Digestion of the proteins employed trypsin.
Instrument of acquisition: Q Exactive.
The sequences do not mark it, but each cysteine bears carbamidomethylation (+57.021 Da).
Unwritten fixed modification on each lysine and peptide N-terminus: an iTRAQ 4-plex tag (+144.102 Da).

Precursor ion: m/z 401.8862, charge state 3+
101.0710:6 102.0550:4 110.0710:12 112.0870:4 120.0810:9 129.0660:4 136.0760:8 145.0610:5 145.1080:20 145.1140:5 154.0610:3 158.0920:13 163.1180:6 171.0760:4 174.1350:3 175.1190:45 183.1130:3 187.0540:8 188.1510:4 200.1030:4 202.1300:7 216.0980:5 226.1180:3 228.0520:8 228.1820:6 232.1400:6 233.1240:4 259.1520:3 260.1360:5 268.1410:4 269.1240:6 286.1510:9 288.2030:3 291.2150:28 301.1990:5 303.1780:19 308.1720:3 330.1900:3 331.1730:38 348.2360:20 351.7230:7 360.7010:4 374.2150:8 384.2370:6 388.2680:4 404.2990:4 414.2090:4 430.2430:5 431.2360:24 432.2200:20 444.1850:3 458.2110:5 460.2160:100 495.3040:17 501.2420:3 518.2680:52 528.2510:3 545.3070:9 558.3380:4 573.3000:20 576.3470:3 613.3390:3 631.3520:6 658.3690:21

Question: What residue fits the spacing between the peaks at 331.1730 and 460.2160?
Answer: That is a gap of 129.0430, so it matches glutamate (E) (residue mass 129.0426).

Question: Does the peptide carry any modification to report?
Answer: No, none.

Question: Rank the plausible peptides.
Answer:
* GEEILSGAQR - almost certain, 99%

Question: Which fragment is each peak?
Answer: 101.0710: immonium Q, 102.0550: immonium E, 112.0870: immonium R-NH3, 129.0660: internal GA, 145.0610: internal SG, 145.1080: intact tag, 158.0920: y(1)-NH3+, 174.1350: a(1)+, 175.1190: y(1)+, 200.1030: internal AQ, 202.1300: b(1)+, 216.0980: internal SGA, 286.1510: y(2)-NH3+, 303.1780: y(2)+, 331.1730: b(2)+, 374.2150: y(3)+, 414.2090: y(4)-NH3+, 431.2360: y(4)+, 432.2200: a(3)+, 460.2160: b(3)+, 501.2420: y(5)-NH3+, 518.2680: y(5)+, 545.3070: a(4)+, 573.3000: b(4)+, 613.3390: y(6)-H2O+, 631.3520: y(6)+

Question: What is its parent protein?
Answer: Aspartate--tRNA ligase, cytoplasmic (Dars1, Q922B2), residues 422 to 431.

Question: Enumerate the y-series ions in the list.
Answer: y1, y2, y3, y4, y5 and y6.

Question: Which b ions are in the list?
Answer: b1, b2, b3 and b4.